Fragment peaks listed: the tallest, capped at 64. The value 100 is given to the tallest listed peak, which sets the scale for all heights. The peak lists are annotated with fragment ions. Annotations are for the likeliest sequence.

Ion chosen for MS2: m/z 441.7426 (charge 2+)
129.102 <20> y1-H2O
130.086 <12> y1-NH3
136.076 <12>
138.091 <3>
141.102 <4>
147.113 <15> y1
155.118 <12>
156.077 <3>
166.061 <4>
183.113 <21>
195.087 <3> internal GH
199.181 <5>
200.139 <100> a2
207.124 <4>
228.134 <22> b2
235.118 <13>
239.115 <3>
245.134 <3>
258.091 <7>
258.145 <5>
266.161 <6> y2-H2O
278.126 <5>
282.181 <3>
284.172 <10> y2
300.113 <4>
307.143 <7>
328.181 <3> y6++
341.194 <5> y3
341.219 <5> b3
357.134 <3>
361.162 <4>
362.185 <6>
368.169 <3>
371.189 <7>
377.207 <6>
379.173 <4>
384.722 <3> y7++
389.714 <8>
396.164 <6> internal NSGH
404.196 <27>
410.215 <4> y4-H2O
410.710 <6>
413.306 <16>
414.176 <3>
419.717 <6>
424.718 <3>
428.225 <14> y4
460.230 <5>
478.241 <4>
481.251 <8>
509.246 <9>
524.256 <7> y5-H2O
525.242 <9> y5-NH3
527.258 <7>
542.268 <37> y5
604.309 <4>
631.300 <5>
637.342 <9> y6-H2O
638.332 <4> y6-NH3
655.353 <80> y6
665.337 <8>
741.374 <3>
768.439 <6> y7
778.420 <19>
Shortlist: {"NLLNSGHK": "99%"}
Formula: C37H63N13O12; Monoisotopic mass: 881.4719 Da; Matched intensity: 56%; Backbone bonds with an ion: 7 of 7; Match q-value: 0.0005; Species: Trichoplusia ni; Order taken from the database: none

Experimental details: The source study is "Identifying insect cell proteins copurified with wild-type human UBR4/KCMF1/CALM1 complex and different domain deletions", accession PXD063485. Taxonomy: Trichoplusia ni. The sample was digested using trypsin. Peptides were fragmented with HCD and the spectra were recorded on Orbitrap Exploris 480.